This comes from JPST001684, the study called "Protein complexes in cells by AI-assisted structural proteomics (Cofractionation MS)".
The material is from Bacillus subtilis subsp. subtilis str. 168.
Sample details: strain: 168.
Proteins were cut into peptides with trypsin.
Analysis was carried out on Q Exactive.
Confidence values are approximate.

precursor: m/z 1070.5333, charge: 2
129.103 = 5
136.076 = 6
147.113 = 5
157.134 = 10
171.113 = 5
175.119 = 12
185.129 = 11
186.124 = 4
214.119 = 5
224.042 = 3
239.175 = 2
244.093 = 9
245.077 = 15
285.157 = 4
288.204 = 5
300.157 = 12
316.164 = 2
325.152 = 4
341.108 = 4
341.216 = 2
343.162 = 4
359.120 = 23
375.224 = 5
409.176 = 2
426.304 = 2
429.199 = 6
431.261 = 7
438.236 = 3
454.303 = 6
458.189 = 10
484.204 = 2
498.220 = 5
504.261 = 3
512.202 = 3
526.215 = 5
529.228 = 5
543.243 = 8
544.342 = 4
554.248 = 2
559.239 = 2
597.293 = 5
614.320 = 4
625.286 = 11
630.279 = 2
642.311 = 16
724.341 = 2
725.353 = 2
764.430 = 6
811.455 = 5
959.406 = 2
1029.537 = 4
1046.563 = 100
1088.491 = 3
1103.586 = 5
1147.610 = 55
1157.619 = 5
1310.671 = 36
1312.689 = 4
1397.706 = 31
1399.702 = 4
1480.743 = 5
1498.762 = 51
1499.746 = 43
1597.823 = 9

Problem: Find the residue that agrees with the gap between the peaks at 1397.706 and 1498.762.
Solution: They sit 101.056 apart, and that matches threonine (T) (residue mass 101.048).

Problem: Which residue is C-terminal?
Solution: R, that is, arginine.

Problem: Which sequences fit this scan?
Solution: AIDENVTSYTPNAGYLE(+14.02)LR - probable, 90%

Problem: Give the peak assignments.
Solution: [(175.119, "y1"), (288.204, "y2"), (431.261, "y3"), (544.342, "y4"), (764.430, "y6"), (1046.563, "y9"), (1147.610, "y10"), (1310.671, "y11"), (1397.706, "y12"), (1498.762, "y13"), (1597.823, "y14"), (185.129, "b2"), (300.157, "b3"), (429.199, "b4"), (543.243, "b5"), (642.311, "b6"), (1029.537, "y9-NH3"), (1480.743, "y13-H2O"), (526.215, "b5-NH3"), (625.286, "b6-NH3"), (725.353, "b7-H2O"), (157.134, "a2"), (186.124, "internal NV-CO"), (214.119, "internal NV"), (244.093, "internal EN"), (245.077, "internal DE"), (325.152, "internal ENV-H2O"), (341.108, "internal DEN-H2O"), (343.162, "internal ENV"), (359.120, "internal DEN"), (458.189, "internal DENV"), (136.076, "immonium Y")]

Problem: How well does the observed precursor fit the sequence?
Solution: Calculated m/z 1070.5315 implies an error of +1.7 ppm.

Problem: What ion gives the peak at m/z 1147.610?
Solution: Peak m/z 1147.610 -> y10: the last 10 residues (TPNAGYLELR), charge 1+.